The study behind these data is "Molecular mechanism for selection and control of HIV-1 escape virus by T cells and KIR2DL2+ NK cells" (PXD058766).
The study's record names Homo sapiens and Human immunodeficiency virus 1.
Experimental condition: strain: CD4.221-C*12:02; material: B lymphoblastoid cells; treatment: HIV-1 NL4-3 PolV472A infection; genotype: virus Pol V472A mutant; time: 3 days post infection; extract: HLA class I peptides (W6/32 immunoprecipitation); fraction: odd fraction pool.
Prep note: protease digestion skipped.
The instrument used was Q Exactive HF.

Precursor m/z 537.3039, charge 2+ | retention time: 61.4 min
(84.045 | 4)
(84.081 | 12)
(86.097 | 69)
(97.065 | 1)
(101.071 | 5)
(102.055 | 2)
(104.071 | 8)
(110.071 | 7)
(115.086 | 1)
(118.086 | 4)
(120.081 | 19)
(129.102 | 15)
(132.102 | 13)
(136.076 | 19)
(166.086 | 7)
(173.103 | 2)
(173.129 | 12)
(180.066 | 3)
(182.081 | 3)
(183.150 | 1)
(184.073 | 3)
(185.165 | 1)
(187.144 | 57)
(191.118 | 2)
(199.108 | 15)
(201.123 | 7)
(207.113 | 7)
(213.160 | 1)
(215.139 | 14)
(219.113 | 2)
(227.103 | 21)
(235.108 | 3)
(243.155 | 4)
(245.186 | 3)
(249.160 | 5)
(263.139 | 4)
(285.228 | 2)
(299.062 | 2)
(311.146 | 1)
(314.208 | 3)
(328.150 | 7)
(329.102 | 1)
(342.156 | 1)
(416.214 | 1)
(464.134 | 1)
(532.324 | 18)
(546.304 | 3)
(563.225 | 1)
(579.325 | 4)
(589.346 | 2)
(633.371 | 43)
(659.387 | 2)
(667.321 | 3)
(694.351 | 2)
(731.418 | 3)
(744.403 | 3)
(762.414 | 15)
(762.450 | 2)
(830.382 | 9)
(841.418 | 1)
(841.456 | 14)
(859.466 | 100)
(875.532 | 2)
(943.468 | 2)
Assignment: TLPETPRLF
Reliability: 0.99
Mods: none | Formula: C50H80N12O14 | Precursor mass error: +1.4 ppm | Share of listed intensity explained: 67% | Backbone bonds with an ion: 5 of 8 | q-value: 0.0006 | Protein's organism: Homo sapiens | Neutral mass: 1072.593 Da | Residues whose order the peaks leave open: T1-L2, P6-L8
Marked peaks: 166.086 y1; 532.324 y4; 633.371 y5; 762.414 y6; 859.466 y7; 215.139 b2; 744.403 y6-18; 841.456 y7-18; 187.144 a2; 199.108 int(TP); 227.103 int(PE); 328.150 int(PET); 84.045 imm E-18; 86.097 imm L/I; 102.055 imm E; 120.081 imm F